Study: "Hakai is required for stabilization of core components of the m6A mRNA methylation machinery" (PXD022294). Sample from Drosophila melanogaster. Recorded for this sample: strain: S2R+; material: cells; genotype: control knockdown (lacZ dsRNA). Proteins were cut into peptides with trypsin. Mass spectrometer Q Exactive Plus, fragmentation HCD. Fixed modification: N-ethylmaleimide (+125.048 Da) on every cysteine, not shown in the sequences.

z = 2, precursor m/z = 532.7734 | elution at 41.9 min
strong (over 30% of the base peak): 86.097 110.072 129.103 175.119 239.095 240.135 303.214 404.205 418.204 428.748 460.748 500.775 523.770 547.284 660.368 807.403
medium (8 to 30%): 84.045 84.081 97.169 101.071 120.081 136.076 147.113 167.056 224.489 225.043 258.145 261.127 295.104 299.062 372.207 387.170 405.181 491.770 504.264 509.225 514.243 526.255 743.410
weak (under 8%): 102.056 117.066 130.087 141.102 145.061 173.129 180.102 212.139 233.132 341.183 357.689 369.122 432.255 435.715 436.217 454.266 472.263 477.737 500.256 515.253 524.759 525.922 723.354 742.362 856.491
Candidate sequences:
1. GSLM[Oxidation]IDEKR (confidence 99%)
Chemical formula: C43H77N13O16S
Calculated mass: 1063.5332 Da
Precursor error: -0.9 ppm
Matched intensity: 65%
Peak annotations: 175.119 y1 +R; 303.214 y2 +K; 432.255 y3 +E; 547.284 y4 +D; 660.368 y5 +I; 807.403 y6 +M[Oxidation]; 404.205 y6(2+); 460.748 y7(2+) +L; 504.264 y8(2+) +S; 145.061 b2 +GS; 258.145 b3 +L; 405.181 b4 +M[Oxidation]; 743.410 y6-64; 372.207 y6-64(2+); 856.491 y7-64; 428.748 y7-64(2+); 472.263 y8-64(2+); 240.135 b3-18; 341.183 b4-64; 387.170 b4-18; 454.266 b5-64; 500.256 b5-18; 117.066 a2; 500.775 p-64(2+); 523.770 p-18(2+); 233.132 internal LM[Oxidation]-28; 261.127 internal LM[Oxidation]; 84.045 E-18 immonium; 84.081 K-17 immonium; 86.097 L/I immonium; 102.056 E immonium